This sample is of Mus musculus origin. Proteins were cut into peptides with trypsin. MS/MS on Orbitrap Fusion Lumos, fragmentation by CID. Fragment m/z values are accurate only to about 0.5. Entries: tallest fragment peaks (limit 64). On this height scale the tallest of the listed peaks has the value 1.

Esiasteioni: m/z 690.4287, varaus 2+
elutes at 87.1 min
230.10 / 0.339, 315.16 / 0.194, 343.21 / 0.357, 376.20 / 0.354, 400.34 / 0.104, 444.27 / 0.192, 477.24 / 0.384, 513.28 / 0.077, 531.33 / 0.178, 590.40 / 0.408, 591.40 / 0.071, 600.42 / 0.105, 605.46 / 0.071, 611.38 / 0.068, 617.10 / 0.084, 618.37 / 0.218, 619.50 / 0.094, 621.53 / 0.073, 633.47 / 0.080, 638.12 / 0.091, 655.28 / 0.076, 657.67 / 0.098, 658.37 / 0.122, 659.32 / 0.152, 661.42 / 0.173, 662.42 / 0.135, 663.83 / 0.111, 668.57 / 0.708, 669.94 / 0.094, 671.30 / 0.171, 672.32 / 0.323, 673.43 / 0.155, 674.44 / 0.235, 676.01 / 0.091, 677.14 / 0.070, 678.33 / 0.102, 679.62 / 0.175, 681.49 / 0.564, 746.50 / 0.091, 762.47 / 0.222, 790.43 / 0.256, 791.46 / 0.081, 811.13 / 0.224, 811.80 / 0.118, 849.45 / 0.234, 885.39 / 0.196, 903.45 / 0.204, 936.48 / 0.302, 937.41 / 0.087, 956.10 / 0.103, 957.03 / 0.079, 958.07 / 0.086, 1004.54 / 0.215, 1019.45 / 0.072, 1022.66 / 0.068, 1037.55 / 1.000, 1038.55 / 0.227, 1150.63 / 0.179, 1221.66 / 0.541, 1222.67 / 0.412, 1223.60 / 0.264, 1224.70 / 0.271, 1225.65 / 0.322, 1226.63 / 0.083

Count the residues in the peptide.
9 residues in total.

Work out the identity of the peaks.
315.16 is a1 | 343.21 is b1 | 376.20 is y1 | 444.27 is b2 | 477.24 is y2 | 513.28 is b3-H2O | 531.33 is b3 | 590.40 is y3 | 591.40 is y3 isotope | 618.37 is b4 | 619.50 is b4 isotope | 671.30 is b5-H2O | 681.49 is p-H2O^2+ | 762.47 is y5 | 790.43 is b6 | 791.46 is b6 isotope | 849.45 is y6 | 885.39 is b7-H2O | 903.45 is b7 | 936.48 is y7 | 937.41 is y7 isotope | 1004.54 is b8 | 1019.45 is y8-H2O | 1037.55 is y8 | 1038.55 is y8 isotope

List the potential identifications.
[TMT6plex]-ITSSATITK[TMT6plex] - 0.99

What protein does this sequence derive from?
Keratin, type II cytoskeletal 4 (Krt4, P07744), residues 513 to 521.

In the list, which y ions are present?
y1, y2, y3, y5, y6, y7 and y8.